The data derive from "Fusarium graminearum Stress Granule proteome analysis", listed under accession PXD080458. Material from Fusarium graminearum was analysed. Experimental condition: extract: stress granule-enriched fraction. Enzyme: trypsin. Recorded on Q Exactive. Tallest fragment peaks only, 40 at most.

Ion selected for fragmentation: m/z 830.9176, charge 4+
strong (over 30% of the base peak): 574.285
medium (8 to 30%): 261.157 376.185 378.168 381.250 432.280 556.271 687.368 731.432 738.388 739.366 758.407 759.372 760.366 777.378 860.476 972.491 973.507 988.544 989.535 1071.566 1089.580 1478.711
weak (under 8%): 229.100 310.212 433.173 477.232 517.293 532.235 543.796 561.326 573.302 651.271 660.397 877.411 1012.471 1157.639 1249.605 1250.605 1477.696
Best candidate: EASYVNIPVIALADTDSPTEYVDVAIPTN[+0.9840]NK - 85%
Mods: deamidation on N29; Formula: C147H230N34O53; Theoretical neutral mass: 3319.6347 Da; Error: +2.0 ppm; Intensity explained: 59%; Cleavages seen: 11 of 30; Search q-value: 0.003; Protein match: Small ribosomal subunit protein uS2 (RPS0, A0A2H3HG08); Protein positions: 138-168; Neutral mass: 3319.641 Da; Order not shown by the fragments: E1-I7, P8-V9, I10-A11, L12-Y21, D23-V24, N30-K31
Identified fragments: 574.285 = y5+; 261.157 = y2+; 777.378 = b7+; 973.507 = b9+; 972.491 = y9+; 758.407 = y7+; 759.372 = b7-H2O+; 687.368 = y6+; 376.185 = y3+; 556.271 = y5-H2O+; 378.168 = YVD internal; 1071.566 = y10+; 381.250 = PVIA internal; 433.173 = b4-H2O+; 310.212 = IPV internal; 1157.639 = b11+; 477.232 = y4+; 532.235 = b5-H2O+